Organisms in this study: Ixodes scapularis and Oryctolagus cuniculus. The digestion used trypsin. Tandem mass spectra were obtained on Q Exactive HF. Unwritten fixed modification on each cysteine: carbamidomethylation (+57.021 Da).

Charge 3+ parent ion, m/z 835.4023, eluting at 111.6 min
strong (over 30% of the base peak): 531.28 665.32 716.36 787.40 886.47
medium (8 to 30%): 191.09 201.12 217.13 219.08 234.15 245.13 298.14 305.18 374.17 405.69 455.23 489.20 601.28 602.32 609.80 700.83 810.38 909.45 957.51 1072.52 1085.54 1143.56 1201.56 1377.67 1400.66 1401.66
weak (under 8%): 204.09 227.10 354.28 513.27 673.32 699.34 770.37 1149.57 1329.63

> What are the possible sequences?
SMPFEDIAHVYEQAVANAPEASK
Reliability: high, 99%

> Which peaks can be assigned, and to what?
234.15 [y2]; 305.18 [y3]; 531.28 [y5]; 602.32 [y6]; 716.36 [y7]; 787.40 [y8]; 886.47 [y9]; 957.51 [y10]; 1377.67 [y13]; 1143.56 [y21++]; 219.08 [b2]; 513.27 [y5-H2O]; 699.34 [y7-NH3]; 770.37 [y8-NH3]; 191.09 [a2]; 217.13 [internal PF-CO]; 227.10 [internal PE]; 245.13 [internal PF]; 298.14 [internal APE]; 374.17 [internal PFE]; 489.20 [internal PFED]; 673.32 [internal PFEDIA]

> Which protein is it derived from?
Putative vitellogenin-2 (A0A4D5RGL4, Ixodes scapularis), residues 358 to 380 (other genes whose proteins hold it: 2).

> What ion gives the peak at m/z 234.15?
The annotation at m/z 234.15 is y2, which stands for the last 2 residues (SK), charge 1+.

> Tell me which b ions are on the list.
b2.

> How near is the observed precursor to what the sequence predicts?
Error in ppm: +6.4 (calculated m/z 835.3969).